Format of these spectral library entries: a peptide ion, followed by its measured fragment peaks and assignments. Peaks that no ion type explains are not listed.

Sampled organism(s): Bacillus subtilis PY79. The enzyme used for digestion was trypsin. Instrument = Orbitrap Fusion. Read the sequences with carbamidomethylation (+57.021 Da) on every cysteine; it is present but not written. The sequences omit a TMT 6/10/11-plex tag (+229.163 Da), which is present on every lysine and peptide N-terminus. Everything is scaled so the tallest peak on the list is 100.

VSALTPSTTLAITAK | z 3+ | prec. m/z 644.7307
230.171: 100 whole tag / 701.442: 94 b5 / 376.277: 57 y1 /
548.363: 54 y3 / 447.314: 43 y2 / 600.394: 30 b4 /
329.240: 28 b1 / 661.447: 21 y4 / 301.245: 20 a1 /
732.484: 17 y5 / 683.433: 15 b5-H2O / 487.310: 15 b3 /
506.314: 15 y13+++
Estimated probability: 0.99

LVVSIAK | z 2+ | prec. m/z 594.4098
1187.818: 100 p / 230.171: 51 whole tag / 343.256: 37 b1 /
442.325: 32 b2 / 647.432: 28 y4 / 746.501: 25 y5 /
628.426: 22 b4 / 845.570: 22 y6 / 376.277: 22 y1 /
447.315: 21 y2 / 315.261: 18 a1 / 541.394: 17 b3 /
560.400: 10 y3 / 741.511: 9 b5 / 812.549: 7 b6 /
723.500: 6 b5-H2O / 414.330: 6 a2 / 610.416: 6 b4-H2O /
513.399: 3 a3 / 713.516: 3 a5 / 600.431: 1 a4
Estimated probability: 0.99

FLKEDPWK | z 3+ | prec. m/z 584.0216
1091.654: 100 b5 / 659.411: 66 y3 / 1751.064: 31 p iso1 /
230.171: 25 whole tag / 376.277: 19 y1 / 1750.061: 18 p /
562.358: 8 y2 / 377.240: 7 b1 / 976.628: 7 b4 /
490.324: 5 b2 / 715.422: 4 int LKED / 948.635: 4 a4 /
1373.822: 4 y7 / 847.584: 3 b3 / 349.245: 3 a1 /
602.338: 2 int KED / 774.439: 2 y4 / 586.343: 2 b6-NH3++ /
903.484: 2 y5 / 819.588: 2 a3 / 1260.740: 1 y6
Estimated probability: 0.99